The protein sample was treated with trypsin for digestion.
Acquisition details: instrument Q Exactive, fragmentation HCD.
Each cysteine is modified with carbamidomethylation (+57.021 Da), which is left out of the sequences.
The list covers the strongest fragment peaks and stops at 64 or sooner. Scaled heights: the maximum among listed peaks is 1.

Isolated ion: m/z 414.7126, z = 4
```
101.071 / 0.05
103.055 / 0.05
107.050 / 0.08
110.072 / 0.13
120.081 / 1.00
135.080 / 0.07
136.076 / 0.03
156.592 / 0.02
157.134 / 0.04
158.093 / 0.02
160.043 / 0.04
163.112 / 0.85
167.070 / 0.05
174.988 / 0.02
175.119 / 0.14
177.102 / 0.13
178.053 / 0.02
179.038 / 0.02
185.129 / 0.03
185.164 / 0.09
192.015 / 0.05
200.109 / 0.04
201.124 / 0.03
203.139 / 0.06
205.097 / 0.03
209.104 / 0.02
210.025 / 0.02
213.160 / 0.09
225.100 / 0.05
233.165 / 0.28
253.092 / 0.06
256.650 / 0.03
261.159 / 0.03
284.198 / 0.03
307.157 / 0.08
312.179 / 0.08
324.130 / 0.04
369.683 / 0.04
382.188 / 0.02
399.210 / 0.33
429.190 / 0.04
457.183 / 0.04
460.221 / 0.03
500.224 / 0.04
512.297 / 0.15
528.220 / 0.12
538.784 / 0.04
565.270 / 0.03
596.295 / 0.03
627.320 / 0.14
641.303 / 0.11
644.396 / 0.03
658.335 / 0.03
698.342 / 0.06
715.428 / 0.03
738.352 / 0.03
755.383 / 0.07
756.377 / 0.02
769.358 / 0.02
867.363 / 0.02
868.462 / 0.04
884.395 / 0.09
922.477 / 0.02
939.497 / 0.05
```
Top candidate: FIGFDHALQDLSHR
How sure: 99%
Lower-ranked matches: none found
Modified residues: none
Elemental formula: C75H110N22O21
Calculated mass: 1654.8216 Da
Precursor error: -0.2 ppm
Share of listed intensity explained: 60%
Bonds covered: 11 of 13
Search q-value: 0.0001
Residues the ladder does not order: F1-I2, G3-F4
Peak identities: 175.119 -> y1, 312.179 -> y2, 156.592 -> y2²⁺, 399.210 -> y3, 200.109 -> y3²⁺, 512.297 -> y4, 256.650 -> y4²⁺, 627.320 -> y5, 755.383 -> y6, 868.462 -> y7, 939.497 -> y8, 538.784 -> y9²⁺, 596.295 -> y10²⁺, 698.342 -> y12²⁺, 261.159 -> b2, 158.093 -> y1-NH3, 382.188 -> y3-NH3, 738.352 -> y6-NH3, 369.683 -> y6-NH3²⁺, 922.477 -> y8-NH3, 233.165 -> a2, 157.134 -> int. AL-CO, 177.102 -> int. GF-CO, 185.129 -> int. AL, 201.124 -> int. LS, 205.097 -> int. GF, 209.104 -> int. HA, 225.100 -> int. SH, 253.092 -> int. DH, 324.130 -> int. DHA, 457.183 -> int. GFDH, 101.071 -> Imm-Q, 110.072 -> Imm-H, 120.081 -> Imm-F